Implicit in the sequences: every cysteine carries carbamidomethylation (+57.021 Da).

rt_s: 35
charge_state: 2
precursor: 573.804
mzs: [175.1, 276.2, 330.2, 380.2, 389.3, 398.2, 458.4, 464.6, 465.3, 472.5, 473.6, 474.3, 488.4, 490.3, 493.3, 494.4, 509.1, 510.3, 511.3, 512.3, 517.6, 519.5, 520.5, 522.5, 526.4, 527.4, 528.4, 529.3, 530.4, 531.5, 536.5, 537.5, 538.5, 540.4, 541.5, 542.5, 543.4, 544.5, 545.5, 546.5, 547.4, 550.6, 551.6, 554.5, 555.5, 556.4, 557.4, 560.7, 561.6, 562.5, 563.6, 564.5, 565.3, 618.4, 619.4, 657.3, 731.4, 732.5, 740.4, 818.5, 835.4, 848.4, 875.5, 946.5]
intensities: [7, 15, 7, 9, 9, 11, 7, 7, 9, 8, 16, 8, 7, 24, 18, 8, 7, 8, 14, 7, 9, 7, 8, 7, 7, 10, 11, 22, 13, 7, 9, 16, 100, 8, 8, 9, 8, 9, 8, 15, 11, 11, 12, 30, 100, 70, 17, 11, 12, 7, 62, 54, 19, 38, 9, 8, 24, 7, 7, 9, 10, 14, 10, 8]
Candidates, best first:
#1 EAAGSIQTLTR, 0.99
Calculated monoisotopic mass: 1145.6041 Da | Bonds covered: 9 of 10 | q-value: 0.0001 | Observed mass: 1145.593 Da | Order taken from the database: E1-A2
Peak labels:
618.4,y5
731.4,y6
490.3,y4
529.3,b6
276.2,y2
511.3,b6-H2O
398.2,b5-H2O
875.5,y8
389.3,y3
619.4,y5+i
818.5,y7
657.3,b7
946.5,y9
732.5,y6+i
175.1,y1
740.4,b8-H2O

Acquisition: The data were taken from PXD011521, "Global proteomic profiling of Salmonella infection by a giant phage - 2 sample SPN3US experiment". Protease for the digest: trypsin. Instrument used: LTQ Orbitrap Velos. Low-resolution MS/MS; allow 0.5 m/z on fragment masses.